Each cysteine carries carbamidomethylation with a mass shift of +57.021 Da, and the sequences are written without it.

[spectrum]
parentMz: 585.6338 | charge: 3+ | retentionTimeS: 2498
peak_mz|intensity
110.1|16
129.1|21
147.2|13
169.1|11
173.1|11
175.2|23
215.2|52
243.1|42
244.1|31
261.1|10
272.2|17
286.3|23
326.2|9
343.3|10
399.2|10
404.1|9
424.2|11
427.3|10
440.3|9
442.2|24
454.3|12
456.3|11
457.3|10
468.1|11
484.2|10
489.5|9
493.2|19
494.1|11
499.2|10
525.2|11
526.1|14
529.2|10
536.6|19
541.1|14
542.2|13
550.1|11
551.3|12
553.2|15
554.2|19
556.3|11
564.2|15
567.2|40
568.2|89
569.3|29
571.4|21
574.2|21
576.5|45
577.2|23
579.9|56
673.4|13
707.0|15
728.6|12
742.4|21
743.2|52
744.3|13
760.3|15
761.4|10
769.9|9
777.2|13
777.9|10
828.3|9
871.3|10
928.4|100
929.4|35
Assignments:
175.2 y1
272.2 y2
343.3 y3
499.2 y5
673.4 y7
760.3 y8
571.4 b4
707.0 b14²⁺
576.5 b11-H2O²⁺
286.3 b2 or b4²⁺
442.2 b3 or y4
742.4 b15²⁺ or y8-H2O
579.9 p-H2O³⁺
Best hit: [Acetyl]-SRREPAANASSSGVAPR [99%]
PTMs: acetylation on the N-terminus; Chemical formula: C70H119N27O26; Error: -1.4 ppm; Bonds covered: 7 of 16; Organism: Mus musculus; Neutral mass: 1753.880 Da; Residues whose order the peaks leave open: S1-E4, P5-A9, G13-V14

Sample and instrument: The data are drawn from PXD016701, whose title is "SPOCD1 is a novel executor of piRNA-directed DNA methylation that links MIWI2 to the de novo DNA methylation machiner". The sample material stems from Mus musculus. Sample details: material: foetal testis; time: embryonic day 16.5; genotype: Spocd1 HA-tagged (Spocd1HA/+); treatment: benzonase; extract: anti-HA immunoprecipitation. Proteolysis: trypsin. Fragmentation: HCD; instrument: Orbitrap Fusion Lumos. Fragment masses are of low resolution, good to about 0.5 m/z.